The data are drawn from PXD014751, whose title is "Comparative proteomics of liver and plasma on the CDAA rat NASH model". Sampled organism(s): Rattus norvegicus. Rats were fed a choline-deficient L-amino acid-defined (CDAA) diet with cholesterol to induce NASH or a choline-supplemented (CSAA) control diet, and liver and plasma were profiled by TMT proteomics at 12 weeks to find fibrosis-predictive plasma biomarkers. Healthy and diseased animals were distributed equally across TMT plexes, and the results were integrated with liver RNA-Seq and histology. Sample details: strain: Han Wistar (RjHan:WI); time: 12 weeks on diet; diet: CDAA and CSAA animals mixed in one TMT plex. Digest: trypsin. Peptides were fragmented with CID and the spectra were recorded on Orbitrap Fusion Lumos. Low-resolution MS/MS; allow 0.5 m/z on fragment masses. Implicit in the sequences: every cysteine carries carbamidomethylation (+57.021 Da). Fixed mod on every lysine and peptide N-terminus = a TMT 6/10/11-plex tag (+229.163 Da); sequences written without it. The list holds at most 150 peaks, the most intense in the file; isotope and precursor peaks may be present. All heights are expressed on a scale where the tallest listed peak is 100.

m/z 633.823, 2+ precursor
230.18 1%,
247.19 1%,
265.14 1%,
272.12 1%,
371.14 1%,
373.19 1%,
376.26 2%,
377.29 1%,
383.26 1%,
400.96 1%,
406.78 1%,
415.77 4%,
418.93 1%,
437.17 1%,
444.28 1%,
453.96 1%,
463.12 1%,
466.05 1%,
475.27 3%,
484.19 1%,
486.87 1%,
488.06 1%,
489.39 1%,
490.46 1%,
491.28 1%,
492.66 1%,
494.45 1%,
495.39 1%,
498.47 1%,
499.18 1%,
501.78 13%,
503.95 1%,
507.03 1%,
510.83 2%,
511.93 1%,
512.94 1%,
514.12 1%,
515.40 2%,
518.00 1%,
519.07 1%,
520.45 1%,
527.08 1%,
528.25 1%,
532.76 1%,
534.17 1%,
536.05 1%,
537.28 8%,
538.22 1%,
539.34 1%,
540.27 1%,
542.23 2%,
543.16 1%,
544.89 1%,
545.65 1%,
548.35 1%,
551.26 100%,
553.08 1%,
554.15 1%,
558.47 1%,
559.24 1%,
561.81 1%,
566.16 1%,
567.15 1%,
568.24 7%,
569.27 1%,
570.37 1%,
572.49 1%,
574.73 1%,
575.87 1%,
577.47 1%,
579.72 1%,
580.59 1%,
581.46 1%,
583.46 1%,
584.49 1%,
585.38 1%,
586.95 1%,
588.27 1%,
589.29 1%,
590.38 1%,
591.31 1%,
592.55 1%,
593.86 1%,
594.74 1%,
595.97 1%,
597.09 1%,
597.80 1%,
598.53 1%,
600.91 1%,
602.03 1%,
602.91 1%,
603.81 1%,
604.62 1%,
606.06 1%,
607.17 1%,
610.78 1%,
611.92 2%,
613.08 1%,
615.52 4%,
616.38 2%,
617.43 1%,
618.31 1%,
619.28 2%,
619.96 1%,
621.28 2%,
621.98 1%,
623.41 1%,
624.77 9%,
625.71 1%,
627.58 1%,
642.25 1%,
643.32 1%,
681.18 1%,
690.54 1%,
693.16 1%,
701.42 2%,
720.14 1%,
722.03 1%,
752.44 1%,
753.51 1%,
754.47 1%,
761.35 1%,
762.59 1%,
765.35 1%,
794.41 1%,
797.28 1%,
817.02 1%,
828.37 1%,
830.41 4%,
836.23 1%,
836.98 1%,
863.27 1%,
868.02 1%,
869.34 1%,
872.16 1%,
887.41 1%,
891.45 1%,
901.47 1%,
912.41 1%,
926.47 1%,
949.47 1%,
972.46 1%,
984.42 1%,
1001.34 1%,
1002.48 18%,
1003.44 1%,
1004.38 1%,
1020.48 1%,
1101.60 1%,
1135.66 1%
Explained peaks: 830.41 b6+, 1002.48 b8+ +GD, 624.77 parent-H2O++, 1003.44 b8+ isotope
Likeliest peptide: TLADAEGDVF
Confidence in the match: 99%
PTMs: only the fixed ones | Calculated monoisotopic mass: 1265.6342 Da | Measured neutral mass: 1265.631 Da